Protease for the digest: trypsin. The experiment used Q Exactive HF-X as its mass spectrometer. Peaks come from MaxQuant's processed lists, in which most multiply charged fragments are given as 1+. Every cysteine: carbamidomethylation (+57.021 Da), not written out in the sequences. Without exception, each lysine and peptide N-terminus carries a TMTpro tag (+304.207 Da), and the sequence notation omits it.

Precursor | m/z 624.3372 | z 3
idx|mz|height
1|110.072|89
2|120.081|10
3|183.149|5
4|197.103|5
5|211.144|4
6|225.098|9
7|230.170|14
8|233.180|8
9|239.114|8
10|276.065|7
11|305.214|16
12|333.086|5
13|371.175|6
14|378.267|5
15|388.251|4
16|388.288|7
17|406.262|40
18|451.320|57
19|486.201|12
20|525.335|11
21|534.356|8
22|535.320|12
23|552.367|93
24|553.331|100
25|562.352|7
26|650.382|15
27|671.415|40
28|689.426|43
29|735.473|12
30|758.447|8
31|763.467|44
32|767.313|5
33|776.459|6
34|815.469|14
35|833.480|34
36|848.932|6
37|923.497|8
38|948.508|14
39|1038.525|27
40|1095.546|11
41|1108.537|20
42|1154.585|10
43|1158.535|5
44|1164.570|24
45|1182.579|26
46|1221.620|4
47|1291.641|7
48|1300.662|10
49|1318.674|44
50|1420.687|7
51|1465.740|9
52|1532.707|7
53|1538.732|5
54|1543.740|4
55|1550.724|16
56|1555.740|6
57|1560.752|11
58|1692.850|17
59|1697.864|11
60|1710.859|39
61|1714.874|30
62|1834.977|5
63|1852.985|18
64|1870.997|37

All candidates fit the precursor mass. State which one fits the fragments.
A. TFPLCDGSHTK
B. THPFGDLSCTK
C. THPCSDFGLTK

Final answer: A, TFPLCDGSHTK. Totals of matched b and y ions: 19 for A, 5 for B and 5 for C.

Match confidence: 0.99
Fragment ions: Imm-H (110.07), Imm-F (120.08), internal-PL-CO (183.15), internal-SH-CO (197.10), internal-PL (211.14), internal-SH (225.10), internal-HT (239.11), internal-CD (276.07), cleaved tag (305.21), internal-CDG (333.09), internal-PLC (371.18), a1 (378.27), b1 (406.26), y1 (451.32), internal-PLCD (486.20), a2 (525.34), y2-H2O (534.36), b2-H2O (535.32), y2 (552.37), b2 (553.33), b3 (650.38), y3-H2O (671.42), y3 (689.43), a4 (735.47), y4-H2O (758.45), b4 (763.47), y4 (776.46), y5-H2O (815.47), y5 (833.48), b5 (923.50), y6 (948.51), b6 (1038.53), b7 (1095.55), y7 (1108.54), a8 (1154.59), b8-H2O (1164.57), b8 (1182.58), y8 (1221.62), y9-H2O (1300.66), y9 (1318.67), b10 (1420.69), y10 (1465.74), precursor (1871.00)